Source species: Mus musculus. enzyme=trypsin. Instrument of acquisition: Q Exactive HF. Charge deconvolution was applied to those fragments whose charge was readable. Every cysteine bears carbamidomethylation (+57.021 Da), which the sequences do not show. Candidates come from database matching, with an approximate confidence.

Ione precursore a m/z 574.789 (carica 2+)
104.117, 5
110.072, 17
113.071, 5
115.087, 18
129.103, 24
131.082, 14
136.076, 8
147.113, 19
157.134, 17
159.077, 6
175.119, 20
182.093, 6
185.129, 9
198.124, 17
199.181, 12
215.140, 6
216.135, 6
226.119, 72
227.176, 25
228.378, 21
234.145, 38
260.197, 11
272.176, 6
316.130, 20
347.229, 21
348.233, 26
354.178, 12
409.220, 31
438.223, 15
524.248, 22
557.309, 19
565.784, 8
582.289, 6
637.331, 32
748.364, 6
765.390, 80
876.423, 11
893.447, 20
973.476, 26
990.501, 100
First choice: GTPQQIDYAR (prob. 99%)
PTMs: none
Molecular formula: C49H77N15O17
Theoretical neutral mass: 1147.5622 Da
Marked peaks:
131.082  a_2
136.076  Y immonium
159.077  b_2
175.119  y_1
198.124  internal-PQ-CO
226.119  internal-PQ
354.178  internal-PQQ
409.220  y_3
438.223  y_7-H2O++
524.248  y_4
565.784  parent-H2O++
582.289  internal-PQQID
637.331  y_5
748.364  y_6-NH3
765.390  y_6
876.423  y_7-NH3
893.447  y_7
973.476  y_8-NH3
990.501  y_8